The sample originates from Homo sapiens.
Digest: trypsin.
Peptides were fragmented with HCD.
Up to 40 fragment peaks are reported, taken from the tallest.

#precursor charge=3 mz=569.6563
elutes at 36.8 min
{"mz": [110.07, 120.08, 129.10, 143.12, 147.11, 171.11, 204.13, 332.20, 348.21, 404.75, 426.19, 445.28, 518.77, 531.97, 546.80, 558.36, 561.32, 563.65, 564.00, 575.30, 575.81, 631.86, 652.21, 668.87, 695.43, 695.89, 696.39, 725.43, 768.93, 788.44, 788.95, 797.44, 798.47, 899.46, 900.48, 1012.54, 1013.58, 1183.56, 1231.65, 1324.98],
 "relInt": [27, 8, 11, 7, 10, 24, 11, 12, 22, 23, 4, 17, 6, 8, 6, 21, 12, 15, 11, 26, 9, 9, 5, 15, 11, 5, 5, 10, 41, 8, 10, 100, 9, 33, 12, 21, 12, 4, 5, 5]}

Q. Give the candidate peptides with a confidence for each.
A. LGSLGRAEDLHLLQGK
Certainty: high

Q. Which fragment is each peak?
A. 147.11 y1 +K; 204.13 y2 +G; 332.20 y3 +Q; 445.28 y4 +L; 558.36 y5 +L; 695.43 y6 +H; 348.21 y6++; 404.75 y7++ +L; 668.87 y12++; 768.93 y14++ +SL; 797.44 y15++ +G; 171.11 b2 +LG; 899.46 b9; 1012.54 b10 +L; 575.30 b11++ +H; 631.86 b12++ +L; 129.10 y1-H2O; 788.44 y15-H2O++; 143.12 a2; 563.65 precursor-H2O+++; 110.07 H immonium; 788.95 y15-H2O++ 13C

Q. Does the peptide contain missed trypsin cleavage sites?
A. Uncut after R6; total 1.

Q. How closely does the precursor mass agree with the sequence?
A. Taking 569.6564 as the calculated m/z, the error equals -0.3 ppm.